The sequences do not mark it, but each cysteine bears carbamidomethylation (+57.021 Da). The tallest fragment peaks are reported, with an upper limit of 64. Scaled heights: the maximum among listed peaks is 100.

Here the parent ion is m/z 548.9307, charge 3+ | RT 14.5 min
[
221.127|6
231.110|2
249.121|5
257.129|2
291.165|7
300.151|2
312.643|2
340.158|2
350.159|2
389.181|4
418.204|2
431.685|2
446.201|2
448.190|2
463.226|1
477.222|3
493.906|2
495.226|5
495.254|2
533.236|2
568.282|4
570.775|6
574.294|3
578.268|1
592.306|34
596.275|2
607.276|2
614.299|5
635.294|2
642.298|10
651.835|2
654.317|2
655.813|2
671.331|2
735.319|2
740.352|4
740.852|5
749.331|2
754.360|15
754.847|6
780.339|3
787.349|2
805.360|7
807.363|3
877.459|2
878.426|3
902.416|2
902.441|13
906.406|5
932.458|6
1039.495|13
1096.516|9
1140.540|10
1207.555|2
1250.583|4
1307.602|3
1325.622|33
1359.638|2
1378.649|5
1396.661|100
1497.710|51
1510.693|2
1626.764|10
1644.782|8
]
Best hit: FTAGQTHFYPGFSGK
Chance of being right: 99%
Calculated monoisotopic mass: 1643.7732 Da
Precursor mass error: -1.8 ppm
Matched intensity: 69%
Backbone bonds with an ion: 10 of 14
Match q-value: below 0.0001
Precursor neutral mass: 1643.770 Da
Stretches of unproven order: G4-Q5, F8-Y9, S13-K15
Interpreted peaks: y(3) (291.165); y(5) (495.254); y(6) (592.306); y(8) (902.441); y(9) (1039.495); y(10) (1140.540); y(10)^2+ (570.775); y(12) (1325.622); y(13) (1396.661); y(14) (1497.710); b(2) (249.121); b(11) (1207.555); y(6)-18 (574.294); y(11)-18 (1250.583); y(12)-18 (1307.602); y(13)-18 (1378.649); y(14)-18^2+ (740.352); b(2)-18 (231.110); a(2) (221.127); precursor (1644.782); PGFS internal (389.181); PGFSG internal (446.201); y(14)-18^2+ 13C (740.852)

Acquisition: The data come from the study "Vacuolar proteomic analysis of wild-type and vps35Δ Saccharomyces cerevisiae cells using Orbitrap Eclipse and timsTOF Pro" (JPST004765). This sample is of Saccharomyces cerevisiae origin. Conditions of this sample: strain: BY4741; material: isolated vacuoles; genotype: wild type; time: stationary phase. Digestion protease: trypsin.